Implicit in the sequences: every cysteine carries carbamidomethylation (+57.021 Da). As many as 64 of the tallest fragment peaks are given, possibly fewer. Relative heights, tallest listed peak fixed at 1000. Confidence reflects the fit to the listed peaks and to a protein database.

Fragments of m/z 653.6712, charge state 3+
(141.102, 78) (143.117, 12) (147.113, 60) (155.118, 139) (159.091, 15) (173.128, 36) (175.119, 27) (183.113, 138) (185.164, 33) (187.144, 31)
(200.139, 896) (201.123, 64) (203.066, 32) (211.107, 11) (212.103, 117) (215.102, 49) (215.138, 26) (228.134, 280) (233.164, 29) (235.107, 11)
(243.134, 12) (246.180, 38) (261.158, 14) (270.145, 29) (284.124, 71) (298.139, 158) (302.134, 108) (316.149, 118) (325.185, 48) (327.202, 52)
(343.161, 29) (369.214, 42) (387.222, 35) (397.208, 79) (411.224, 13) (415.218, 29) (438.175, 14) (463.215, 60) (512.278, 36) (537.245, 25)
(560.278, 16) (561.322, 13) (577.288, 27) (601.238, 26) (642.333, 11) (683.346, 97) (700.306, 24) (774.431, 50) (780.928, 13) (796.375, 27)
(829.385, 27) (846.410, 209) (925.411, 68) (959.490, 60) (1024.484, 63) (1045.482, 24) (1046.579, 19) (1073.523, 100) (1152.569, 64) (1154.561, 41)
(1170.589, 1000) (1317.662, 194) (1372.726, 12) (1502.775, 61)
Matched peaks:
147.11 → y1
173.13 → SL-CO internal
183.11 → SL-H2O internal
200.14 → a2
201.12 → SL internal
203.07 → DS internal
211.11 → b2-NH3
212.10 → PN internal
215.10 → VD internal
228.13 → b2
233.16 → LF-CO internal
246.18 → y2
261.16 → LF internal
284.12 → VDS-H2O internal
298.14 → DSL-H2O internal
302.13 → VDS internal
316.15 → DSL internal
325.19 → PNI internal
327.20 → b3
415.22 → IVDS internal
438.18 → GNHE internal
463.22 → DSLF internal
512.28 → y4
577.29 → y10-NH3++
683.35 → y6
829.39 → y7-NH3
846.41 → y7
959.49 → y8
1152.57 → y10-H2O
1170.59 → y10
1317.66 → y11
Rank 1: NIVDSLFPNIYGNHEVK (prob. 99%)
Modified residues: none; Monoisotopic mass: 1957.9898 Da; Share of listed intensity explained: 77%; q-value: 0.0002; From protein: DNA replication licensing factor mcm-6 (mcm-6, P34647); Stretches of unproven order: N1-I2, D4-L6, P8-N9, G12-N13, H14-E15

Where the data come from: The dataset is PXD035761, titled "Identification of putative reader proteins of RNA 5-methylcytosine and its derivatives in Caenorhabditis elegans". The analysed material came from Caenorhabditis elegans. Sample details: material: whole worm lysate, RNA bait pulldown; time: gravid adult; medium: NGM plates with E. coli HB101. Enzymatic digestion was performed using trypsin. Mass spectrometer used: Q Exactive. Multiply charged fragments may be listed at their singly charged m/z, since the data were charge-deconvoluted.